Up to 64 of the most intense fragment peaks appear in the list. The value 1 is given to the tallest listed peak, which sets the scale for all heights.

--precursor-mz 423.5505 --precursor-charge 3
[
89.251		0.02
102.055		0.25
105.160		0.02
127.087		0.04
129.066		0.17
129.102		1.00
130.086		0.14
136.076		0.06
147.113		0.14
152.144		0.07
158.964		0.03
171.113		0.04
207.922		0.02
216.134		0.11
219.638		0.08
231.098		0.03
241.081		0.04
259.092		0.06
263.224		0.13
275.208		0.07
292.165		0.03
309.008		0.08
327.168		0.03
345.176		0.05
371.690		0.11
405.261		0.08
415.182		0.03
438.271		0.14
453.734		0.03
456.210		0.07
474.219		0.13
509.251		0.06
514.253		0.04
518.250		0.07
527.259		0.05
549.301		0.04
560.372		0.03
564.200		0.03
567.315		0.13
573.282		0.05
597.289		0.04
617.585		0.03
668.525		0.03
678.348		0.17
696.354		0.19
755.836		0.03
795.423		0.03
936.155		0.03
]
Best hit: SKEEVEEYKK
Confidence: 0.99
PTMs: none; Formula: C55H89N13O21; Error: +0.1 ppm; Backbone bonds with an ion: 8 of 9; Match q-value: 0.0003; From protein: Pyruvate dehydrogenase E1 component subunit alpha (pdhA, A0A1M5GET3); Position in protein: 255-264
Peak annotations:
y1 147.113
y2 275.208
y3 438.271
y3(2+) 219.638
y4 567.315
y5 696.354
y6 795.423
y8(2+) 527.259
b2 216.134
b3 345.176
b4 474.219
b5 573.282
y1-H2O 129.102
y1-NH3 130.086
y4-H2O 549.301
y5-H2O 678.348
y7-H2O(2+) 453.734
y8-H2O(2+) 518.250
b3-H2O 327.168
b4-H2O 456.210
internal EE-CO 231.098
internal EE-H2O 241.081
internal EE 259.092
internal YK 292.165
imm. E 102.055
imm. Y 136.076

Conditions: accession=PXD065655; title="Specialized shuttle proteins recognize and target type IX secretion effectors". Derived from Flavobacterium johnsoniae. Recorded for this sample: strain: CJ1827 (streptomycin-resistant derivative of ATCC 17061); material: cell lysate; medium: Casitone Yeast Extract (CYE); extract: anti-GFP co-immunoprecipitation after DSSO cross-linking. Enzyme used for proteolysis: trypsin. Measured on Q Exactive Plus. Fragment m/z values are singly charged equivalents where a charge could be assigned, and as recorded otherwise.